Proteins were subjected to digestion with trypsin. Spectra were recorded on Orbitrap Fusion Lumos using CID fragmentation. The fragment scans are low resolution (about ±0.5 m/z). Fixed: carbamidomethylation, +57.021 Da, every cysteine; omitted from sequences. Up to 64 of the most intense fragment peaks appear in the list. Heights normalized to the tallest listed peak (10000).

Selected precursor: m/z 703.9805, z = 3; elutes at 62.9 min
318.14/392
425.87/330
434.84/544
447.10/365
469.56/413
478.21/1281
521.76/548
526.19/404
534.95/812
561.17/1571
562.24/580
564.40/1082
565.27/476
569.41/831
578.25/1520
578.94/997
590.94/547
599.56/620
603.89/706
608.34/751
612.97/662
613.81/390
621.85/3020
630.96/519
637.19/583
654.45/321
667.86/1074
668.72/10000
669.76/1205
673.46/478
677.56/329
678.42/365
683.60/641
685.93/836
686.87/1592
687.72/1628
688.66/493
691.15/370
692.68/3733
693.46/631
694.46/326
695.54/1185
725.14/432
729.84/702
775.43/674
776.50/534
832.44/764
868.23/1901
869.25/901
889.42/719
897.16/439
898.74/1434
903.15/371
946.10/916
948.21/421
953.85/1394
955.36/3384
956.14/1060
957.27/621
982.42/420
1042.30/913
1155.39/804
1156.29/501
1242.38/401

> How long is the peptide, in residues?
Residue count: 18.

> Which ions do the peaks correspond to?
318.14 = y3, 434.84 = y7++, 447.10 = y4, 561.17 = y5, 562.24 = y5 isotope, 621.85 = b11++, 692.68 = b12-H2O++, 775.43 = b13++, 868.23 = y7, 869.25 = y7 isotope, 897.16 = b15++, 898.74 = y15++, 946.10 = y16-H2O++, 953.85 = b16++, 955.36 = y16++, 982.42 = b17++

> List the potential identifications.
SNINSHFEELACFNENGK (prob. 0.98)

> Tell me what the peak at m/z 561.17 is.
The annotation at m/z 561.17 is y5, which stands for the last 5 residues (NENGK), charge 1+.

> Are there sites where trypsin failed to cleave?
No missed sites.

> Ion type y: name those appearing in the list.
y3, y4, y5, y7, y15 and y16.